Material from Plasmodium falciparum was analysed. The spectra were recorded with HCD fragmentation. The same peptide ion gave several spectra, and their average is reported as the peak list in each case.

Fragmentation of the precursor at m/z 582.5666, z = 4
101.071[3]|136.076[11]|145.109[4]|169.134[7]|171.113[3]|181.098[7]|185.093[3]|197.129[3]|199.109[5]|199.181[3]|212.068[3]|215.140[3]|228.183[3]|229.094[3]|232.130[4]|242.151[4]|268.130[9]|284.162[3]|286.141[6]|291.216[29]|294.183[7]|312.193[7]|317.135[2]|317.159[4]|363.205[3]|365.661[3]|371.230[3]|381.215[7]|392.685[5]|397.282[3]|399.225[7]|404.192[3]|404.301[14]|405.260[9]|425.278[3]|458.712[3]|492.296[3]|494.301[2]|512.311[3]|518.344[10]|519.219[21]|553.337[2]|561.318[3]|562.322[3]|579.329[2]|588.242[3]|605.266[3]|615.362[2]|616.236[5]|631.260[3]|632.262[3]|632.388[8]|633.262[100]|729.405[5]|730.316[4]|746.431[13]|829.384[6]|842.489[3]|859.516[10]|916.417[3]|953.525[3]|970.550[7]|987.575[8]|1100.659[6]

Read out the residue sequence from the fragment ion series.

With a charge of 4+, the precursor at m/z 582.5666 amounts to 2326.237 Da as a neutral molecule.

The y ions, taken from the C-terminus, build up from water plus a proton (19.018):
y1 291.216: +272.198 = K(+144.10)
y2 404.301: +113.085 = L/I
y3 518.344: +114.043 = N
y4 632.388: +114.044 = N
y5 746.431: +114.043 = N
y6 859.516: +113.085 = L/I
y7 987.575: +128.059 = Q
y8 1100.659: +113.084 = L/I
Step from the last y ion to MH+: 1226.59 = residues left unassigned

The b-ion series, read from the N-terminus, with a start of 1.007 (one proton):
b2 317.159: +316.152 = a gap that could be D + G, after taking off the terminal +144.10
b3 404.192: +87.033 = S
b4 519.219: +115.027 = D
b5 633.262: +114.043 = N
b6 730.316: +97.054 = P
b7 829.384: +99.068 = V
b8 916.417: +87.033 = S

b 916.417 plus y 1100.659 differs from the neutral mass plus two protons by 311.18 = residues left unassigned

Reading, N- to C-terminus: <gap 316.152>SDNPVS<gap 311.18>LQLNNNLK[iTRAQ4plex] (unresolved stretches are given as masses). L = Leu or Ile.

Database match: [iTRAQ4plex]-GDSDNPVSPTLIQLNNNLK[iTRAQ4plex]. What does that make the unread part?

[iTRAQ4plex]-GD accounts for the 316.152 gap (calc. 316.150).
PTL accounts for the 311.18 gap (calc. 311.185).
Whole peptide: calculated 2326.237 Da, measured 2326.237.

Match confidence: high
Assigned peaks: 101.071 Q immonium, 145.109 cleaved tag, 169.134 internal-PV-CO, 171.113 internal-PT-CO, 181.098 internal-PT-H2O, 185.093 internal-SP, 197.129 internal-PV, 199.109 internal-PT, 215.140 internal-TL, 229.094 internal-NN, 242.151 internal-IQ, 268.130 internal-SPT-H2O, 284.162 internal-PVS, 286.141 internal-SPT, 291.216 y1, 294.183 internal-PTL-H2O, 312.193 internal-PTL, 317.159 b2, 381.215 internal-PVSP, 399.225 internal-SPTL, 404.192 b3, 404.301 y2, 425.278 internal-PTLI, 518.344 y3, 519.219 b4, 553.337 internal-PTLIQ, 605.266 a5, 615.362 y4-NH3, 616.236 b5-NH3, 632.388 y4, 633.262 b5, 729.405 y5-NH3, 730.316 b6, 746.431 y5, 829.384 b7, 842.489 y6-NH3, 859.516 y6, 916.417 b8, 953.525 y16-H2O++, 970.550 y7-NH3, 987.575 y7, 1100.659 y8